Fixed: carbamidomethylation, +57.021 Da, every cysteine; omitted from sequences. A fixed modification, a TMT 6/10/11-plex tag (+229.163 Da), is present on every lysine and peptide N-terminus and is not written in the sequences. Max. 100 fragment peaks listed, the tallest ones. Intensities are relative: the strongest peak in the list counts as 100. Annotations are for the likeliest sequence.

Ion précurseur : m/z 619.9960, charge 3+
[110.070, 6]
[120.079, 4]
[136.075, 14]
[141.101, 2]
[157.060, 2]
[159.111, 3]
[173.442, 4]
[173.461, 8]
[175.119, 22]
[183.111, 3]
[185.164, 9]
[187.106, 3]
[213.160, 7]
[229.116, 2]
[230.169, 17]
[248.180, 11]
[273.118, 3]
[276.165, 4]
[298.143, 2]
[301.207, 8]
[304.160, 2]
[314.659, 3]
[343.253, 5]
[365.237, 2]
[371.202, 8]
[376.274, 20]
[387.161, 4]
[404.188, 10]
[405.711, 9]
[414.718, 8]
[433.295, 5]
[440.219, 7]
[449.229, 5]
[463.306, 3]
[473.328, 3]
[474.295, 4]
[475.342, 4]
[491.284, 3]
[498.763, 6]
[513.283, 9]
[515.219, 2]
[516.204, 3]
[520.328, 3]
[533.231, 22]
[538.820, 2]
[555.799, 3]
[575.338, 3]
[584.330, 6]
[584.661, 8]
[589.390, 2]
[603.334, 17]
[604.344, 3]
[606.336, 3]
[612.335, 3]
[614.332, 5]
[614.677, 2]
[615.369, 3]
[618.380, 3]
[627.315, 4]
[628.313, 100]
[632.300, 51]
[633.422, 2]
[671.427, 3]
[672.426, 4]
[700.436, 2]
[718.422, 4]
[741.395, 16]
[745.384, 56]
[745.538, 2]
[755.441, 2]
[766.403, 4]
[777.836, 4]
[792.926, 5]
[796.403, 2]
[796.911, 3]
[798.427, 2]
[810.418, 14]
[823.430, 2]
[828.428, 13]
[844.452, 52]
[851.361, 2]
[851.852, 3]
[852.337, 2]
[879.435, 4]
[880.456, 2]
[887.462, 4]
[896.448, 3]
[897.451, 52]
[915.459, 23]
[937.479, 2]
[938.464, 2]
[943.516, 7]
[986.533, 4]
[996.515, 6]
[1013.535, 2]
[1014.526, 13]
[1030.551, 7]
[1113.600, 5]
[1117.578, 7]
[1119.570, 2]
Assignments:
ion	m/z
y1	175.119
y3	404.188
y4	533.231
y5	632.300
y6	745.384
y7	844.452
y8	943.516
y9	1030.551
y10	1117.578
b1	301.207
b3	513.283
b4	628.313
b5	741.395
b6	828.428
b7	915.459
b8	1014.526
b9	1113.600
y2-NH3	273.118
y3-NH3	387.161
y4-H2O	515.219
y4-NH3	516.204
b6-H2O	810.418
b7-H2O	897.451
b8-H2O	996.515
a7	887.462
a8	986.533
int(SV-CO)	159.111
int(VL-CO)	185.164
int(SV)	187.106
int(VL)	213.160
int(DI)	229.116
intact tag	230.169
Likeliest peptide: APDDISSVVLVENDR, 0.99
Mods: only the fixed ones | Molecular formula: C76[13C]4H133N20[15N]O29 | Monoisotopic mass: 1856.9683 Da | Share of listed intensity explained: 65% | Backbone bonds with an ion: 12 of 14

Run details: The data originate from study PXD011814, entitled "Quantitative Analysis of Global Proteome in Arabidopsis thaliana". The biological material was derived from Arabidopsis thaliana. Experimental condition: material: seedling. The peptides result from digestion with trypsin. Note that the data were acquired on Q Exactive with HCD fragmentation.